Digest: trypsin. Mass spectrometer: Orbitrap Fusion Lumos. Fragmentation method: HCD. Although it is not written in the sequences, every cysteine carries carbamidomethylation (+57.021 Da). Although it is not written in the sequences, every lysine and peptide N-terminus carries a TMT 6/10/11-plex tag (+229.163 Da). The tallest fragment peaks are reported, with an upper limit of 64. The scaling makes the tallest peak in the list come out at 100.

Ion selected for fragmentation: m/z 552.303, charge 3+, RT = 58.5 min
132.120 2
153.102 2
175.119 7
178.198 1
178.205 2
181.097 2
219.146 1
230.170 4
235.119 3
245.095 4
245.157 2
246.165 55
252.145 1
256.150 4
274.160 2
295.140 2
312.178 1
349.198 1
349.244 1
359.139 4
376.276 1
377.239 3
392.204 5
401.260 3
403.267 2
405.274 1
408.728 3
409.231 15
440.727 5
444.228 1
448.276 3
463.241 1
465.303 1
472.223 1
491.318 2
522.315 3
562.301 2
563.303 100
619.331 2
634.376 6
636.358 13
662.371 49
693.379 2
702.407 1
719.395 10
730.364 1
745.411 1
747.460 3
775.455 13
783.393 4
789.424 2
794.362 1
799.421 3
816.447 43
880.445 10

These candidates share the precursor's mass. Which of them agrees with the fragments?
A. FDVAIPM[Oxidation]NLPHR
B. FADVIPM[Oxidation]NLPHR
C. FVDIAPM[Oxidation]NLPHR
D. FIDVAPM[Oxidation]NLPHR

The answer is B.

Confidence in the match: 99%
Annotation: 563.303 -> b3, 662.371 -> b4, 816.447 -> y7-CH4SO, 409.231 -> y3, 636.358 -> y5, 775.455 -> b5, 880.445 -> y7, 719.395 -> y6-CH4SO, 175.119 -> y1, 634.376 -> a4, 392.204 -> y6^2, 440.727 -> y7^2, 245.095 -> int. PM[Oxidation], 359.139 -> int. PM[Oxidation]N, 783.393 -> y6, 230.170 -> cleaved tag, 522.315 -> y4, 377.239 -> b1, 747.460 -> a5, 235.119 -> int. PH, 448.276 -> b2, 408.728 -> y7-CH4SO^2, 619.331 -> y5-NH3, 349.244 -> a1, 312.178 -> y2, 472.223 -> int. IPM[Oxidation]N